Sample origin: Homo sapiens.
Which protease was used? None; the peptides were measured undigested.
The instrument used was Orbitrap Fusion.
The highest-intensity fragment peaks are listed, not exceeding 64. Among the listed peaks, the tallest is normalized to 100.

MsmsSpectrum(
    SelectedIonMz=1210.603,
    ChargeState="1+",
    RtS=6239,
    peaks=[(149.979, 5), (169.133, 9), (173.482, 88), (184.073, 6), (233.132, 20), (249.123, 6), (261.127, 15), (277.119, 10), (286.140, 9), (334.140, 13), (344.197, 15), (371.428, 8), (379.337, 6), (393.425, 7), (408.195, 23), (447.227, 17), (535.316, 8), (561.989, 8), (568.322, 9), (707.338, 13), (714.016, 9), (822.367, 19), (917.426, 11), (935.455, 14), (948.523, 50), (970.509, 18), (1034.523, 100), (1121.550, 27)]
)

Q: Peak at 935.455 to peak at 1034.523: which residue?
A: For a gap of 99.068, the match is valine (V), with residue mass 99.068.

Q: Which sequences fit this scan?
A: M[Oxidation]LFEGLDLVSA
Assignment confidence: 0.99

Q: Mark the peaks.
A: 261.127 (b2); 408.195 (b3); 707.338 (b6); 822.367 (b7); 935.455 (b8); 1034.523 (b9); 1121.550 (b10); 344.197 (b3-CH4SO); 233.132 (a2); 249.123 (int(FE-CO)); 277.119 (int(FE)); 286.140 (int(GLD)); 334.140 (int(FEG))

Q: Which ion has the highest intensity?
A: For m/z 1034.523, the assignment is b9: the first 9 residues (MLFEGLDLV), charge 1+.

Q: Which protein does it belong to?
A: Cytochrome P450 26B1 (CYP26B1, Q9NR63), residues 1 to 11.

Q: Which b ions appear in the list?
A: b2, b3, b6, b7, b8, b9 and b10.

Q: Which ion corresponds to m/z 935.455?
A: Peak m/z 935.455 -> b8: the first 8 residues (MLFEGLDL), charge 1+.